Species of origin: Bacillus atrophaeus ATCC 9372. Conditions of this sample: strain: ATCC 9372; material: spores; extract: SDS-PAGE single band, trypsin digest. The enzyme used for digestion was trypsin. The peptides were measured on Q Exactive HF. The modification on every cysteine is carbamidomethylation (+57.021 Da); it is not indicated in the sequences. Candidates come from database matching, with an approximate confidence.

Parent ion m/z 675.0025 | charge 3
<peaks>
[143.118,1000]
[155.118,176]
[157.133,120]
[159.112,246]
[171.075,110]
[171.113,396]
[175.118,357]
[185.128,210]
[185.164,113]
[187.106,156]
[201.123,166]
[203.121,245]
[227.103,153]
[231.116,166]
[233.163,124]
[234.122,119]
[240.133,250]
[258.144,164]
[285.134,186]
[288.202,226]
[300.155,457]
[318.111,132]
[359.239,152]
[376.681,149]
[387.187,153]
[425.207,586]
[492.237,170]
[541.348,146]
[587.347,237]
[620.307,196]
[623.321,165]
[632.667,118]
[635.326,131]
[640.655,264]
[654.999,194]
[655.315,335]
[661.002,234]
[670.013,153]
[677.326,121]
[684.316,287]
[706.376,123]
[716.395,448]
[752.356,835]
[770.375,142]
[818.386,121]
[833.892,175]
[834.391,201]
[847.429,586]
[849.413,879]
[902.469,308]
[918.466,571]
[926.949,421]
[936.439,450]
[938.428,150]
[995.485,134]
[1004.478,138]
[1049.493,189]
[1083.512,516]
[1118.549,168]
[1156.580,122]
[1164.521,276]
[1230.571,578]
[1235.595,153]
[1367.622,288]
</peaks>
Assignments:
143.118	a2
159.112	int. SV-CO
171.113	b2
175.118	y1
187.106	int. SV
201.123	int. LS
240.133	b3-H2O
258.144	b3
285.134	int. HF
376.681	y6^2
387.187	int. SVEA
425.207	y7^2
492.237	y4
655.315	y5
684.316	y11^2
752.356	y6
833.892	y14^2
834.391	y14^2+i
849.413	y7
926.949	y16^2
936.439	y8
1083.512	y9
1156.580	b11-H2O
1230.571	y10
1367.622	y11
ID: GLSVEAVHFFSPPYTSER 99%
Mods: none
Chemical formula: C93H135N23O28
Monoisotopic mass: 2021.9847 Da
Intensity explained: 53%
Bond coverage: 12 of 17
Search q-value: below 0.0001
Protein match: Probable tRNA sulfurtransferase (thiI, A0ABM5M066)
Residues: 201-218
Neutral mass: 2021.986 Da
Probable co-eluting peptide: LADMAMEIDLAR, charge 2, m/z 674.84; its peaks: b2 185.128, b3 300.155, y3 359.239, y5 587.347, y6 716.395, y7 847.429, y8 918.466